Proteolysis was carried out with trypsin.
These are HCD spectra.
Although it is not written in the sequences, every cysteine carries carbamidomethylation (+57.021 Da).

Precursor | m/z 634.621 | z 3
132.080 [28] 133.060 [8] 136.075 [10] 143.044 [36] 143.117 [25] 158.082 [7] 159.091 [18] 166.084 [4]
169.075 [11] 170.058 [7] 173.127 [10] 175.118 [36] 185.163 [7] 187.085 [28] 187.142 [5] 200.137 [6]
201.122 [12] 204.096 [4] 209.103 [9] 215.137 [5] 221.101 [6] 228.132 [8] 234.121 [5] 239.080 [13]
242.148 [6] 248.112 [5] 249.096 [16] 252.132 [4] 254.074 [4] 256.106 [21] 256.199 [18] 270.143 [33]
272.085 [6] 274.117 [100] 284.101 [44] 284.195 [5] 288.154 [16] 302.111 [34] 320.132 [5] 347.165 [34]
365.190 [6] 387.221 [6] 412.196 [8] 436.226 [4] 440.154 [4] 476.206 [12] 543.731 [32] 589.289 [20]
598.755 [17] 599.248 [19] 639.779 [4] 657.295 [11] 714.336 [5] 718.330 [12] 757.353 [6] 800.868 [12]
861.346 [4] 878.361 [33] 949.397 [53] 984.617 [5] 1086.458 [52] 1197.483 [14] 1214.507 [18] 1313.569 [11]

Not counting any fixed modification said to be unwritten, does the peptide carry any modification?
No modifications to list.

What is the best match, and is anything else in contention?
* DWSSIVQHACELEGDR | 95%

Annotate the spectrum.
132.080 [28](unassigned) 133.060 [8](unassigned) 136.075 [10](unassigned) 143.044 [36](unassigned) 143.117 [25](unassigned) 158.082 [7](unassigned) 159.091 [18](Imm-W) 166.084 [4](unassigned)
169.075 [11](unassigned) 170.058 [7](unassigned) 173.127 [10](SI-CO internal) 175.118 [36](y1) 185.163 [7](unassigned) 187.085 [28](unassigned) 187.142 [5](unassigned) 200.137 [6](VQ-CO internal)
201.122 [12](SI internal) 204.096 [4](unassigned) 209.103 [9](HA internal) 215.137 [5](unassigned) 221.101 [6](unassigned) 228.132 [8](VQ internal) 234.121 [5](unassigned) 239.080 [13](unassigned)
242.148 [6](unassigned) 248.112 [5](unassigned) 249.096 [16](unassigned) 252.132 [4](unassigned) 254.074 [4](unassigned) 256.106 [21](unassigned) 256.199 [18](unassigned) 270.143 [33](SSI-H2O internal)
272.085 [6](unassigned) 274.117 [100](a2) 284.101 [44](b2-H2O) 284.195 [5](unassigned) 288.154 [16](SSI internal) 302.111 [34](b2) 320.132 [5](unassigned) 347.165 [34](y3)
365.190 [6](VQH internal) 387.221 [6](SSIV internal) 412.196 [8](unassigned) 436.226 [4](VQHA internal) 440.154 [4](unassigned) 476.206 [12](y4) 543.731 [32](y9^2+) 589.289 [20](y5)
598.755 [17](y10-H2O^2+) 599.248 [19](y10-NH3^2+) 639.779 [4](unassigned) 657.295 [11](y11^2+) 714.336 [5](unassigned) 718.330 [12](y6) 757.353 [6](y13^2+) 800.868 [12](y14^2+)
861.346 [4](unassigned) 878.361 [33](y7) 949.397 [53](y8) 984.617 [5](unassigned) 1086.458 [52](y9) 1197.483 [14](y10-NH3) 1214.507 [18](y10) 1313.569 [11](unassigned)

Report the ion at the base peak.
Peak m/z 274.117 -> a2: the first 2 residues (DW), charge 1+, minus CO.